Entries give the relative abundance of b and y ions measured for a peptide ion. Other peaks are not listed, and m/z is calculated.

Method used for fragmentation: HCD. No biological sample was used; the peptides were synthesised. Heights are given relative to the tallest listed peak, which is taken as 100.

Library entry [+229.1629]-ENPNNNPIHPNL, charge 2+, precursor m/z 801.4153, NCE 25
| 246.145 | 3 | "y2"
| 343.198 | 51 | "y3"
| 359.213 | 4 | "b1"
| 473.256 | 5 | "b2"
| 480.257 | 20 | "y4"
| 630.320 | 100 | "b9^2+"
| 678.847 | 2 | "b10^2+"
| 684.351 | 1 | "b4"
| 690.393 | 7 | "y6"
| 735.868 | 12 | "b11^2+"
| 798.394 | 5 | "b5"
| 912.437 | 21 | "b6"
| 1122.574 | 36 | "b8"
| 1129.575 | 3 | "y10"
| 1243.618 | 3 | "y11"
| 1259.633 | 33 | "b9"

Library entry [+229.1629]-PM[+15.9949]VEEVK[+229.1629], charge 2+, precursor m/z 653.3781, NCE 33
| 376.276 | 100 | "y1"
| 474.258 | 24 | "b2"
| 475.344 | 71 | "y2"
| 573.327 | 18 | "b3"
| 604.387 | 61 | "y3"
| 702.369 | 23 | "b4"
| 733.429 | 61 | "y4"
| 831.412 | 27 | "b5"
| 832.498 | 29 | "y5"
| 930.480 | 19 | "b6"

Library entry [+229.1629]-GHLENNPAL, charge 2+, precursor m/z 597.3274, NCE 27
| 203.139 | 1 | "y2"
| 300.192 | 52 | "y3"
| 333.692 | 2 | "b4^2+"
| 390.714 | 7 | "b5^2+"
| 414.235 | 4 | "y4"
| 424.251 | 6 | "b2"
| 447.735 | 100 | "b6^2+"
| 496.262 | 63 | "b7^2+"
| 528.278 | 1 | "y5"
| 531.780 | 54 | "b8^2+"
| 537.335 | 7 | "b3"
| 666.377 | 9 | "b4"
| 780.420 | 10 | "b5"
| 894.463 | 49 | "b6"

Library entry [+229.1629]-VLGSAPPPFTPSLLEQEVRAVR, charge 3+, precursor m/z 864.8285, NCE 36
| 175.119 | 24 | "y1"
| 274.187 | 2 | "y2"
| 300.701 | 8 | "y5^2+"
| 329.239 | 35 | "b1"
| 345.224 | 5 | "y3"
| 365.222 | 1 | "y6^2+"
| 429.251 | 10 | "y7^2+"
| 442.323 | 18 | "b2"
| 499.344 | 11 | "b3"
| 501.326 | 1 | "y4"
| 550.315 | 2 | "y9^2+"
| 586.376 | 35 | "b4"
| 600.394 | 5 | "y5"
| 606.857 | 2 | "y10^2+"
| 650.373 | 1 | "y11^2+"
| 657.413 | 100 | "b5"
| 698.899 | 17 | "y12^2+"
| 729.437 | 2 | "y6"
| 749.423 | 6 | "y13^2+"
| 754.466 | 8 | "b6"
| 822.957 | 2 | "y14^2+"
| 857.495 | 6 | "y7"
| 871.483 | 10 | "y15^2+"
| 920.010 | 27 | "y16^2+"
| 968.536 | 77 | "y17^2+"
| 986.538 | 4 | "y8"
| 1004.055 | 12 | "y18^2+"
| 1047.571 | 8 | "y19^2+"
| 1076.081 | 28 | "y20^2+"
| 1095.640 | 6 | "b9"
| 1099.622 | 4 | "y9"
| 1124.631 | 4 | "b19^2+"
| 1132.624 | 37 | "y21^2+"
| 1160.149 | 4 | "b20^2+"
| 1196.688 | 9 | "b10"
| 1209.683 | 9 | "b21^2+"
| 1212.706 | 2 | "y10"
| 1299.738 | 2 | "y11"
| 1380.772 | 8 | "b12"
| 1396.791 | 13 | "y12"
| 1497.838 | 2 | "y13"
| 1644.907 | 1 | "y14"
| 1741.960 | 4 | "y15"
| 1839.012 | 3 | "y16"

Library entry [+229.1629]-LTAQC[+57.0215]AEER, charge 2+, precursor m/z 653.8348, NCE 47
| 175.119 | 100 | "y1"
| 304.162 | 60 | "y2"
| 343.254 | 41 | "b1"
| 433.204 | 5 | "y3"
| 444.302 | 42 | "b2"
| 504.241 | 10 | "y4"
| 515.339 | 48 | "b3"
| 643.398 | 43 | "b4"
| 664.272 | 7 | "y5"
| 792.331 | 5 | "y6"
| 803.428 | 16 | "b5"
| 863.368 | 10 | "y7"
| 874.465 | 6 | "b6"
| 964.415 | 13 | "y8"
| 1003.508 | 2 | "b7"
| 1132.551 | 6 | "b8"

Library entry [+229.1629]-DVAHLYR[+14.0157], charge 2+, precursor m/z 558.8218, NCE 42
| 189.135 | 63 | "y1"
| 301.674 | 1 | "y4^2+"
| 326.684 | 53 | "b4^2+"
| 345.197 | 34 | "b1"
| 352.198 | 7 | "y2"
| 383.226 | 9 | "b5^2+"
| 444.266 | 26 | "b2"
| 464.758 | 2 | "b6^2+"
| 465.282 | 5 | "y3"
| 515.303 | 100 | "b3"
| 602.341 | 5 | "y4"
| 652.362 | 52 | "b4"
| 673.378 | 7 | "y5"
| 765.446 | 11 | "b5"
| 772.446 | 19 | "y6"
| 928.509 | 2 | "b6"

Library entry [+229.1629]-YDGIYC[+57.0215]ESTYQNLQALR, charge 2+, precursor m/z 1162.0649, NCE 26
| 175.119 | 19 | "y1"
| 288.203 | 3 | "y2"
| 359.240 | 8 | "y3"
| 393.234 | 22 | "b1"
| 487.299 | 9 | "y4"
| 508.260 | 100 | "b2"
| 565.282 | 10 | "b3"
| 600.383 | 6 | "y5"
| 678.366 | 36 | "b4"
| 714.426 | 6 | "y6"
| 841.429 | 21 | "b5"
| 842.484 | 10 | "y7"
| 1001.460 | 9 | "b6"
| 1005.548 | 8 | "y8"
| 1106.595 | 7 | "y9"
| 1130.503 | 19 | "b7"
| 1193.627 | 20 | "y10"
| 1217.535 | 4 | "b8"
| 1318.582 | 4 | "b9"
| 1322.670 | 7 | "y11"
| 1482.701 | 10 | "y12"
| 1645.764 | 9 | "y13"
| 1815.869 | 12 | "y15"
| 1930.896 | 2 | "y16"

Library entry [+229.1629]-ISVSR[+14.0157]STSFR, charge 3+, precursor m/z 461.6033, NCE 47
| 175.119 | 100 | "y1"
| 322.187 | 15 | "y2"
| 343.254 | 62 | "b1"
| 409.219 | 24 | "y3"
| 430.286 | 97 | "b2"
| 437.271 | 4 | "b6^2+"
| 510.267 | 18 | "y4"
| 529.355 | 28 | "b3"
| 597.299 | 40 | "y5"
| 616.387 | 11 | "b4"

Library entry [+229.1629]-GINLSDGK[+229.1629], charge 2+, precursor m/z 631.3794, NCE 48
| 287.192 | 100 | "b1"
| 376.276 | 12 | "y1"
| 400.276 | 33 | "b2"
| 433.297 | 69 | "y2"
| 514.319 | 53 | "b3"
| 548.324 | 8 | "y3"
| 627.403 | 10 | "b4"
| 635.356 | 12 | "y4"
| 714.435 | 4 | "b5"
| 748.440 | 4 | "y5"
| 829.462 | 12 | "b6"
| 862.483 | 4 | "y6"
| 886.483 | 1 | "b7"